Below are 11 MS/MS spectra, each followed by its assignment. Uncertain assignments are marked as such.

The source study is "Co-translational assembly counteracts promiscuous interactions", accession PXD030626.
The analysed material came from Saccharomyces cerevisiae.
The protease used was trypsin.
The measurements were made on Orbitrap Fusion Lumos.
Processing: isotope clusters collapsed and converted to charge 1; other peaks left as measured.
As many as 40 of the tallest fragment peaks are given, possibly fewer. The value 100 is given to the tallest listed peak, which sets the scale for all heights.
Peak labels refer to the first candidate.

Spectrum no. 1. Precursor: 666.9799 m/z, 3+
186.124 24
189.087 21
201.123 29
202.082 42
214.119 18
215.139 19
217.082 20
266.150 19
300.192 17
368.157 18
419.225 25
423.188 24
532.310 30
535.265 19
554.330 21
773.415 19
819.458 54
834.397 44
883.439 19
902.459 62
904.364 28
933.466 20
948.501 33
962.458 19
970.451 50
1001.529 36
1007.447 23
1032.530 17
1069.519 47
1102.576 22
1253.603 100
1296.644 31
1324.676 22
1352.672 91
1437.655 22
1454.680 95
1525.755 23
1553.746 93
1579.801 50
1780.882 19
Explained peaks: 419.225 y4, 532.310 y5, 819.458 y8, 948.501 y9, 217.082 b2, 904.364 b8, 189.087 a2
Sequence: SEDKNDNTFESSLLSANK (confidence 90%)
Modifications: none
Chemical formula: C82H131N23O35
Backbone bonds with an ion: 6 of 17
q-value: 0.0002

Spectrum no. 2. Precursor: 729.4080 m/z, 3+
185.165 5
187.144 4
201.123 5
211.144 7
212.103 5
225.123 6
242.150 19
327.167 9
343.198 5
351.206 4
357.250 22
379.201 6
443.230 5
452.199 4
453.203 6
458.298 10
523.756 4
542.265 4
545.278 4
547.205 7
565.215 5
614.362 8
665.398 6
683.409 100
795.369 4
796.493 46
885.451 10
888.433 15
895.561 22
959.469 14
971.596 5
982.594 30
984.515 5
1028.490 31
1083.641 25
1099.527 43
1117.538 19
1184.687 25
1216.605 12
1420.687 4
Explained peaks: 357.250 y3, 458.298 y4, 683.409 y6, 796.493 y7, 895.561 y8, 982.594 y9, 1083.641 y10, 1184.687 y11, 242.150 b2, 343.198 b3, 545.278 b5, 665.398 y6-18, 225.123 b2-17, 885.451 b9-18, 984.515 b10-18, 201.123 internal SL, 211.144 internal LP, 327.167 internal PQT
Sequence: LQTAMSLGTVTTSVLPQTPLK (confidence 99%)
Modifications: none
Chemical formula: C96H168N24O31S
Backbone bonds with an ion: 11 of 20
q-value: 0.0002

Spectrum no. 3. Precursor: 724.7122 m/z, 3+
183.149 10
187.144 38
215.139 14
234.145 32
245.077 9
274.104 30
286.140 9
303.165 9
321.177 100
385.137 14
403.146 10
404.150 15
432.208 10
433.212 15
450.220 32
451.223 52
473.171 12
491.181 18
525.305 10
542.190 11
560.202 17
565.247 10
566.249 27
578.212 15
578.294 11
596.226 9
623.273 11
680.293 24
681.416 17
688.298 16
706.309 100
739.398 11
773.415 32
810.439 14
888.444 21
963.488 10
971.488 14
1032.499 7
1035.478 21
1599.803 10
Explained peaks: 773.415 y7, 888.444 y8, 1035.478 y9, 215.139 b2, 432.208 y4-17, 187.144 a2
Sequence: TIPITNVVDAIM[Oxidation]DPLNSSQK (confidence 60%)

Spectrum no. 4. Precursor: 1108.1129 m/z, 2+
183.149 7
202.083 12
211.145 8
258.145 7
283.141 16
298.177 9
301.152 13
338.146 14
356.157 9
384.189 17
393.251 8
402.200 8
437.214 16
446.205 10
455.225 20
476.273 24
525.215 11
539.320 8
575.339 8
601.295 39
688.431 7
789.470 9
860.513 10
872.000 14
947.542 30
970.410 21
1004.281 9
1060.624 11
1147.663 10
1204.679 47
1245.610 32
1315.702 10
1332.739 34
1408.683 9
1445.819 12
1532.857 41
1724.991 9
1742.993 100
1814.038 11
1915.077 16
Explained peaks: 476.273 y4, 575.339 y5, 688.431 y6, 789.470 y7, 860.513 y8, 947.542 y9, 1060.624 y10, 1147.663 y11, 1204.679 y12, 1332.739 y13, 1445.819 y14, 1532.857 y15, 1742.993 y17, 872.000 y17(2+), 1814.038 y18, 1915.077 y19, 202.083 b2, 301.152 b3, 402.200 b4, 258.145 y2-18, 1315.702 y13-17, 1724.991 y17-18, 283.141 b3-18, 384.189 b4-18, 455.225 b5-18, 183.149 internal PI-28, 211.145 internal PI, 298.177 internal PIS, 539.320 internal PISLQ
Sequence: NSVTAPISLQGSISATLVSLEK (confidence 99%)
Modifications: none
Chemical formula: C96H167N25O34
Backbone bonds with an ion: 16 of 21
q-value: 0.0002

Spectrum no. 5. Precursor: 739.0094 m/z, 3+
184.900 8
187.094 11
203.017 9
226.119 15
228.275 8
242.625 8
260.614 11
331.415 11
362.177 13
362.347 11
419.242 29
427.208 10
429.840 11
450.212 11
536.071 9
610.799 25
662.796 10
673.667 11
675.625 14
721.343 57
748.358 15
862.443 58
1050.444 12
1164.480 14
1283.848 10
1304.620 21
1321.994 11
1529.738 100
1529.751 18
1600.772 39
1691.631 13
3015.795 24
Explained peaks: 419.242 y3, 862.443 y7, 1304.620 y11, 1529.738 y13, 1600.772 y14
Sequence: NGSQNNAPQNDNVGEEKPFR (confidence 90%)
Modifications: none
Chemical formula: C90H139N31O35
Backbone bonds with an ion: 5 of 19
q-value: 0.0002

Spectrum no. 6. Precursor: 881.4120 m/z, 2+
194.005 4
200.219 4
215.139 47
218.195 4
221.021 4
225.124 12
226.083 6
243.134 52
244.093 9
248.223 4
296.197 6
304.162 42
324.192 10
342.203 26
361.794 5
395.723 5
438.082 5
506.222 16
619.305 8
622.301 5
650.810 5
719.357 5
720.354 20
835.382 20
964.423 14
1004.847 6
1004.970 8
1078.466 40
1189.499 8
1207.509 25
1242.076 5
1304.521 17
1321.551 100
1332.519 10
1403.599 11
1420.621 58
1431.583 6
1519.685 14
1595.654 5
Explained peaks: 304.162 y2, 506.222 y4, 619.305 y5, 720.354 y6, 835.382 y7, 964.423 y8, 1078.466 y9, 1207.509 y10, 1321.551 y11, 1420.621 y12, 1519.685 y13, 243.134 b2, 342.203 b3, 1189.499 y10-18, 1304.521 y11-17, 1403.599 y12-17, 225.124 b2-18, 324.192 b3-18, 215.139 a2, 226.083 internal NE-18, 244.093 internal NE
Sequence: EIVVNENEDTISDER (confidence 99%)
Modifications: none
Chemical formula: C71H116N20O32
Backbone bonds with an ion: 11 of 14
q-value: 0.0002

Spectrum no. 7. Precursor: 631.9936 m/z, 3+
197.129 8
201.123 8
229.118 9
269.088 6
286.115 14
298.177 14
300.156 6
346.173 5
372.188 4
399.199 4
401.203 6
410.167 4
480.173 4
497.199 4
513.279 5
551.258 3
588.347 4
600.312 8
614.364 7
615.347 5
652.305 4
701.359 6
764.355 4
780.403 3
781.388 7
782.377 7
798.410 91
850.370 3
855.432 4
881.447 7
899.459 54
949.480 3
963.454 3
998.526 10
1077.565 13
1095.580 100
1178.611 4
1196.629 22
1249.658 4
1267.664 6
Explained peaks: 513.279 y4, 600.312 y5, 701.359 y6, 798.410 y7, 899.459 y8, 998.526 y9, 1095.580 y10, 1196.629 y11, 1267.664 y12, 286.115 b3, 399.199 b4, 780.403 y7-18, 881.447 y8-18, 1077.565 y10-18, 1178.611 y11-18, 1249.658 y12-18, 269.088 b3-17, 497.199 b5-17, 781.388 b8-18, 197.129 internal PV, 201.123 internal VT, 229.118 internal LD, 298.177 internal TPV, 300.156 internal DLA, 401.203 internal DLAT, 551.258 internal PTSHQ, 652.305 internal PTSHQT
Sequence: NGNLDLATPVTPTSHQTK (confidence 99%)
Modifications: none
Chemical formula: C80H132N24O29
Backbone bonds with an ion: 11 of 17
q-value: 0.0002

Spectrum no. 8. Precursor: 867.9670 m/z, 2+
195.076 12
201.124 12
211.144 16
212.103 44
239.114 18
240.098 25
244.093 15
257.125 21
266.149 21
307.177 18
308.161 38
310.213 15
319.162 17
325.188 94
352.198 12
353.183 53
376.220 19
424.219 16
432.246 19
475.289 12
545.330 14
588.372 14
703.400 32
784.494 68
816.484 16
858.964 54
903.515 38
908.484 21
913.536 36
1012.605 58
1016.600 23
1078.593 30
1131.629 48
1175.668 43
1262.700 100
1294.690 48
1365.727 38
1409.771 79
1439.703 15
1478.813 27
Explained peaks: 319.162 y3, 432.246 y4, 545.330 y5, 703.400 y7, 816.484 y8, 903.515 y9, 1016.600 y10, 1131.629 y11, 1294.690 y12, 1365.727 y13, 1478.813 y14, 257.125 b2, 239.114 b2-18, 240.098 b2-17, 352.198 b3-18, 353.183 b3-17, 424.219 b4-17, 858.964 p-18(2+)
Sequence: QQLAYDLSISALLGDK (confidence 99%)
Modifications: none
Chemical formula: C77H127N19O26
Backbone bonds with an ion: 11 of 15
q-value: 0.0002

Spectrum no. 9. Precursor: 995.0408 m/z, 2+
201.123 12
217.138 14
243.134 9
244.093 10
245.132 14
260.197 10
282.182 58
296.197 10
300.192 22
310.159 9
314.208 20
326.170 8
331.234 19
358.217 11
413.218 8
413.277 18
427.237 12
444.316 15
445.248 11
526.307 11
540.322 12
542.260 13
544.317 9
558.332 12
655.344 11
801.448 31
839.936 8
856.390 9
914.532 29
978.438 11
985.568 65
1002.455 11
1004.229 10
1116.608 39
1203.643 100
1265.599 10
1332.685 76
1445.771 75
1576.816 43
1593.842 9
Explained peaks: 260.197 y2, 331.234 y3, 444.316 y4, 801.448 y7, 914.532 y8, 985.568 y9, 1116.608 y10, 1203.643 y11, 1332.685 y12, 1445.771 y13, 1576.816 y14, 300.192 b3, 413.277 b4, 544.317 b5, 314.208 y3-17, 282.182 b3-18, 526.307 b5-18, 201.123 internal SL, 217.138 internal LM-28, 243.134 internal LE, 244.093 internal NE, 245.132 internal LM, 358.217 internal LLM, 413.218 internal ALNN, 445.248 internal SLLM
Sequence: VSLLMLESMALNNELALK (confidence 99%)
Modifications: none
Chemical formula: C87H153N21O27S2
Backbone bonds with an ion: 12 of 17
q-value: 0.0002

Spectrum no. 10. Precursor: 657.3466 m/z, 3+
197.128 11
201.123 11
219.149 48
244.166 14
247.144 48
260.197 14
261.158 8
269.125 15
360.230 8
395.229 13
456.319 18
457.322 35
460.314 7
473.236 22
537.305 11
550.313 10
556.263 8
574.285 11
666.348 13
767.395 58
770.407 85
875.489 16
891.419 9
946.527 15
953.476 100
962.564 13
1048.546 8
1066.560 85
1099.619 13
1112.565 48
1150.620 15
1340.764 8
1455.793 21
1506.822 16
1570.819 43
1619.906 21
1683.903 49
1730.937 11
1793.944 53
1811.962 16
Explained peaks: 260.197 y2, 460.314 y4, 962.564 y8, 1099.619 y9, 550.313 y9(2+), 1340.764 y11, 1455.793 y12, 1570.819 y13, 1683.903 y14, 1811.962 y15, 1506.822 y13-64, 1619.906 y14-64, 1793.944 y15-18, 269.125 b3-18
Sequence: GTQLDDLQHELM[Oxidation]ISIIK (confidence 99%)
Modifications: oxidation on M12
Chemical formula: C85H144N22O29S
Backbone bonds with an ion: 9 of 16
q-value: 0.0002

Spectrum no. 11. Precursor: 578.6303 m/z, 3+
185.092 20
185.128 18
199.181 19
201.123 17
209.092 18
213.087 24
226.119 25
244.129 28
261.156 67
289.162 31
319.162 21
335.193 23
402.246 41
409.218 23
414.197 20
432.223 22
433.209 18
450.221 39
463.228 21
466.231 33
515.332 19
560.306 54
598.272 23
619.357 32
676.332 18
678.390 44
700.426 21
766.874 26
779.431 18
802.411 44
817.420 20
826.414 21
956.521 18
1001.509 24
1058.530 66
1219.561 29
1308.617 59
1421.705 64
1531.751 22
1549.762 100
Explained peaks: 319.162 y3, 466.231 y4, 678.390 y6, 779.431 y7, 826.414 b7, 244.129 y2-18, 199.181 a2
Sequence: LIEHGEFETVIFGDK (confidence 90%)
Modifications: none
Chemical formula: C80H120N18O25
Backbone bonds with an ion: 5 of 14
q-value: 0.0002